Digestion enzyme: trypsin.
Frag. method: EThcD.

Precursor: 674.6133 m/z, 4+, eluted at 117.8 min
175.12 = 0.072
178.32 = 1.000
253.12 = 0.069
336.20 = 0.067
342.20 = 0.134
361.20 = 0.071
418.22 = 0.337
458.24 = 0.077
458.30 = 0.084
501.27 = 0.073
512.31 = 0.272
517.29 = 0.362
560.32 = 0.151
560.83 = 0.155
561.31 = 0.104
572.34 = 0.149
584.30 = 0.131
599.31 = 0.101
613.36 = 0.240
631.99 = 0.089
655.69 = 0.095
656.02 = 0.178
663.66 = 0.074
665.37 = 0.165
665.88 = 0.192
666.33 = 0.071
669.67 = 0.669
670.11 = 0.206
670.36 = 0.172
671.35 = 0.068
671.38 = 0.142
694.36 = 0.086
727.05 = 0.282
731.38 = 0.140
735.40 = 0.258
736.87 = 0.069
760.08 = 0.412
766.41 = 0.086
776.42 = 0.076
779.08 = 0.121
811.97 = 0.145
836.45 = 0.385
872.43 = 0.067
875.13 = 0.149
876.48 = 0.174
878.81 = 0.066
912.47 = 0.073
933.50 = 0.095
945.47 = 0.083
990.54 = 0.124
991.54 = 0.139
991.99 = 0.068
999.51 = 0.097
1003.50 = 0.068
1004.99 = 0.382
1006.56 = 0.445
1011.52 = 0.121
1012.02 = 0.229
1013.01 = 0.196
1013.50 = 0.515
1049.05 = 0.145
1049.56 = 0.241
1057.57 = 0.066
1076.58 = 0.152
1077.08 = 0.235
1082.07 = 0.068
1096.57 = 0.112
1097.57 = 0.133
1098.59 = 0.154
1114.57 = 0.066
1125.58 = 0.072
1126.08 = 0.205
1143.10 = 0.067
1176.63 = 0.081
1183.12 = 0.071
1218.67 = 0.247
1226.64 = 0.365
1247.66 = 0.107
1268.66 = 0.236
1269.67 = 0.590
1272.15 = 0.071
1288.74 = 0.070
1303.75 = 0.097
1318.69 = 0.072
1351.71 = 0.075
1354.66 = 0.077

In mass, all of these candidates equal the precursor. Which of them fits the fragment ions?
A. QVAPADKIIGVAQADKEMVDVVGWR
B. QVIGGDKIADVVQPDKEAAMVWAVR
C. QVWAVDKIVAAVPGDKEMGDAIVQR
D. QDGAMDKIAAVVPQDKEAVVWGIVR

A. b, y, c and z ions with a match: 23 for A, 5 for B, 4 for C and 4 for D.

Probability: 99%
Explained peaks: 1269.67 -> c24++, 760.08 -> b22+++, 1226.64 -> z23++, 517.29 -> y4, 418.22 -> y3, 727.05 -> b21+++, 1049.56 -> z19++, 670.11 -> parent-H2O++++, 656.02 -> b19+++ 13C, 876.48 -> c17++, 670.36 -> parent-NH3++++, 1098.59 -> c21++, 811.97 -> c16++, 1049.05 -> c20++, 731.38 -> y6, 991.54 -> c19++, 779.08 -> b23+++, 599.31 -> c6, 655.69 -> b19+++, 945.47 -> z8, 1176.63 -> c23++, 501.27 -> z4, 175.12 -> y1, 361.20 -> y2, 872.43 -> z16++, 1057.57 -> y19++
Probably co-isolated: DIIGLTYNPLTK (2+), giving 342.20 -> b3, 458.30 -> y4, 512.31 -> b5, 572.34 -> y5, 613.36 -> b6, 735.40 -> y6, 776.42 -> b7, 836.45 -> y7, 1006.56 -> y9